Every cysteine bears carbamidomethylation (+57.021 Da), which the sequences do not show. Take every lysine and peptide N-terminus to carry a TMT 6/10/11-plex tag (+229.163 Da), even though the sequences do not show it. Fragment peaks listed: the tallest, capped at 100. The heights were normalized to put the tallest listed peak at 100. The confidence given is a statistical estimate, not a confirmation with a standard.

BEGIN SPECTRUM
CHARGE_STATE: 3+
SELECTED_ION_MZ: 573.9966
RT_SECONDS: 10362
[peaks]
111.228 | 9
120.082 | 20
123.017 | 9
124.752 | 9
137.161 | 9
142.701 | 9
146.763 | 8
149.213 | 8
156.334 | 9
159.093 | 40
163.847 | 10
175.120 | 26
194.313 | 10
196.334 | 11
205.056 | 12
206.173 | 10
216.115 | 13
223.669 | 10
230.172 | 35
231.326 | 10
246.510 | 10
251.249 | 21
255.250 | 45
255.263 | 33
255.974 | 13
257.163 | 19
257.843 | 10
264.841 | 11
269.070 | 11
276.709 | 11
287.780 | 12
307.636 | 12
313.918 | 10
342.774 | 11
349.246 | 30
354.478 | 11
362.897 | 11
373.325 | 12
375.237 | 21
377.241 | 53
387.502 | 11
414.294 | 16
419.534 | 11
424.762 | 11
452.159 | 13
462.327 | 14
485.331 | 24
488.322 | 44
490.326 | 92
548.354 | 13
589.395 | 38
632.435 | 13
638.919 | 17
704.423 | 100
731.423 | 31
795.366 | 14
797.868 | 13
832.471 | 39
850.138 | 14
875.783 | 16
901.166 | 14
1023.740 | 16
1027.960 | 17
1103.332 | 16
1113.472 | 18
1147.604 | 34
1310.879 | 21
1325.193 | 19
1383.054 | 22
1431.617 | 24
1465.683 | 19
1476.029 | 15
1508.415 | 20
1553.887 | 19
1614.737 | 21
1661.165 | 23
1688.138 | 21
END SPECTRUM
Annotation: 704.42 is b4+, 490.33 is b2+, 377.24 is b1+, 488.32 is y4+, 159.09 is immonium W, 832.47 is y7+, 589.40 is b3+, 230.17 is cleaved tag, 731.42 is y6+, 349.25 is a1+, 175.12 is y1+, 375.24 is y3+, 120.08 is immonium F, 257.16 is y2-NH3+, 462.33 is a2+
First choice: FLVDPSTGWITVR - 99%
Monoisotopic mass: 1718.9558 Da
Share of listed intensity explained: 39%
Backbone bonds with an ion: 9 of 12
Protein match: Protocadherin Fat 4 (MGAL_10B068602, A0A8B6FW24)
Location: 737-749
Taxon: Mytilus galloprovincialis
Residues whose order the peaks leave open: P5-S6, G8-W9, T11-V12

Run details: Sampled organism(s): Mytilus galloprovincialis. Peptides were generated by digestion with trypsin. Instrument for these spectra: LTQ Orbitrap Elite.